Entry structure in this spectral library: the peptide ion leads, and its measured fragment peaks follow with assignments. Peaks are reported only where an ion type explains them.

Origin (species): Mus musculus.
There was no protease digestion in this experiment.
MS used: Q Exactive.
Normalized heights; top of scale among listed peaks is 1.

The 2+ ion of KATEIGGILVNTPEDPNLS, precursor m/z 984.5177
<peaks>
184.108; 0.094 int PN-CO
199.107; 0.052 int TP
200.139; 0.097 b2
201.123; 0.127 y2-H2O
212.102; 0.806 int PN
213.086; 0.068 int DP
216.097; 0.060 int NT
227.101; 0.069 int PE
228.134; 0.123 int NL
315.166; 0.044 y3-H2O
325.186; 0.541 int PNL
327.130; 0.150 int DPN
341.217; 0.059 int IGGI
342.129; 0.451 int PED
412.218; 0.163 b4-H2O
413.202; 0.202 b4-NH3
430.228; 1.000 b4
440.213; 0.203 int DPNL
440.285; 0.049 int ILVN
443.176; 0.098 int TPED
515.319; 0.058 a5
525.310; 0.065 b5-H2O
528.229; 0.073 y5-NH3
543.314; 0.234 b5
545.254; 0.136 y5
553.224; 0.254 int PEDPN
600.338; 0.064 b6
657.357; 0.090 b7
666.306; 0.491 int PEDPNL
742.447; 0.141 a8
752.437; 0.062 b8-H2O
754.321; 0.103 y7-NH3
770.440; 0.437 b8
771.342; 0.769 y7
872.395; 0.202 y8
883.525; 0.446 b9
964.592; 0.046 b10-H2O
968.425; 0.040 y9-H2O
982.592; 0.659 b10
986.436; 0.056 y9
1085.513; 0.043 y10
1096.635; 0.305 b11
1179.675; 0.103 b12-H2O
1180.664; 0.123 b12-NH3
1197.686; 0.621 b12
1423.780; 0.089 b14
1520.784; 0.195 b15-H2O
1538.802; 0.551 b15
1731.871; 0.128 b17-H2O
1749.904; 0.082 b17
1844.960; 0.126 b18-H2O
1862.986; 0.185 b18
</peaks>
Confidence: very strong

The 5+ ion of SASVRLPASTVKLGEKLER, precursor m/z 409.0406
<peaks>
102.055; 0.179 Imm-E
131.081; 1.000 a2
159.076; 0.319 b2
173.128; 0.172 int TV-CO
175.118; 0.254 y1
201.123; 0.076 int TV
240.134; 0.038 int EK-H2O
242.185; 0.061 int KL
258.143; 0.030 int EK
304.160; 0.144 y2
343.208; 0.182 int SVR
414.247; 0.056 int ASVR
417.244; 0.262 y3
428.248; 0.036 int KLGE
456.292; 0.372 int SVRL
501.278; 0.053 b5
527.328; 0.090 y4-H2O
545.340; 0.134 y4
621.362; 0.055 y11-H2O++
674.379; 0.059 y5
693.407; 0.060 b7-H2O
711.413; 0.055 b7
713.400; 0.030 y6-H2O
731.402; 0.626 y6
844.489; 0.770 y7
955.562; 0.087 y8-NH3
972.579; 0.664 y8
1071.639; 0.308 y9
1154.676; 0.047 y10-H2O
1172.695; 0.383 y10
1259.728; 0.800 y11
1330.765; 0.249 y12
1427.820; 0.152 y13
1696.999; 0.195 y15
1796.077; 0.208 y16
1865.097; 0.294 y17-H2O
1883.095; 0.899 y17
</peaks>
Confidence: very strong

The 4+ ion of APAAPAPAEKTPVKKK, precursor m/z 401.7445
<peaks>
102.055; 0.110 Imm-E
129.102; 1.000 y1-H2O
141.102; 0.234 a2
147.113; 0.131 y1
169.097; 0.252 b2
240.134; 0.267 b3
257.197; 0.043 y2-H2O
275.207; 0.045 y2
311.170; 0.140 b4
408.223; 0.171 b5
987.532; 0.328 b11-H2O
1028.651; 0.166 y9
1107.694; 0.273 y10-H2O
1125.698; 0.750 y10
</peaks>
Confidence: very strong